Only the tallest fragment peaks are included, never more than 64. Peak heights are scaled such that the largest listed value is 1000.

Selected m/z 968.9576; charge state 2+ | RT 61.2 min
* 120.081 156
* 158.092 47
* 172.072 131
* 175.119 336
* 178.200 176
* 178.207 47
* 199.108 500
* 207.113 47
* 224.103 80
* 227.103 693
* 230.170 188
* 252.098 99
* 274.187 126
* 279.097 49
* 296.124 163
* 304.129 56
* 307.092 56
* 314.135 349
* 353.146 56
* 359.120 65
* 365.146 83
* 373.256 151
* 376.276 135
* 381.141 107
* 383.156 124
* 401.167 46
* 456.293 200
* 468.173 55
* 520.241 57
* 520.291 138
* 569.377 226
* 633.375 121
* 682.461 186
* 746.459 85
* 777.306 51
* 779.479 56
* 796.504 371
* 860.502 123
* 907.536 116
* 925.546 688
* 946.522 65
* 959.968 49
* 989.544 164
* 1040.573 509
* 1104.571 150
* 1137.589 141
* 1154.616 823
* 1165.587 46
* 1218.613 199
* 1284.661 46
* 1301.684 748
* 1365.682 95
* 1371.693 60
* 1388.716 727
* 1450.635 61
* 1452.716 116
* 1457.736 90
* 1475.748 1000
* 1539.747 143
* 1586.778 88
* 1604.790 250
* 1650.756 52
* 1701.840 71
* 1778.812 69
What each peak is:
y(1) +R: 175.119
y(2) +V: 274.187
y(3) +V: 373.256
y(4) +M[Oxidation]: 520.291
y(5) +L: 633.375
y(6) +L: 746.459
y(7) +N: 860.502
y(8) +E: 989.544
y(9) +D: 1104.571
y(10) +N: 1218.613
y(11) +F: 1365.682
y(12) +S: 1452.716
y(13) +S: 1539.747
b(2) +GN: 172.072
y(1)-NH3: 158.092
y(4)-CH4SO: 456.293
y(5)-CH4SO: 569.377
y(6)-CH4SO: 682.461
y(7)-CH4SO: 796.504
y(8)-CH4SO: 925.546
y(9)-CH4SO: 1040.573
y(10)-CH4SO: 1154.616
y(11)-CH4SO: 1301.684
y(12)-CH4SO: 1388.716
y(13)-CH4SO: 1475.748
y(14)-CH4SO: 1604.790
y(15)-CH4SO: 1701.840
b(3)-NH3: 252.098
b(4)-NH3: 381.141
b(5)-NH3: 468.173
int(PES-H2O): 296.124
int(PES): 314.135
int(NDE): 359.120
int(PESS): 401.167
immonium F: 120.081
First choice: GNPESSFNDENLLM[Oxidation]VVR - 0.99
Mods: oxidation on M14
Theoretical neutral mass: 1935.8996 Da
Explained intensity: 73%
Bond coverage: 14 of 16
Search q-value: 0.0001
Source protein: Cytochrome P450 2D9 (Cyp2d9, P11714)
Neutral mass: 1935.901 Da

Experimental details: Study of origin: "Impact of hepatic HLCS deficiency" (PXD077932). The sample derives from Mus musculus. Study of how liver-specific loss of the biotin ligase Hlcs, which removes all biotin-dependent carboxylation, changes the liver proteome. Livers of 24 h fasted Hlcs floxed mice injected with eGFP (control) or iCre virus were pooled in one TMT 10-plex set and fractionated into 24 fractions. Sample conditions: run type: fraction series; material: liver; genotype: Hlcs floxed; time: 24 h fasted; tmt mix: eGFP-injected control and iCre-injected Hlcs liver knockout; fraction: 6. The peptides come from proteins digested with trypsin. MS/MS on Orbitrap Fusion Lumos, fragmentation by HCD.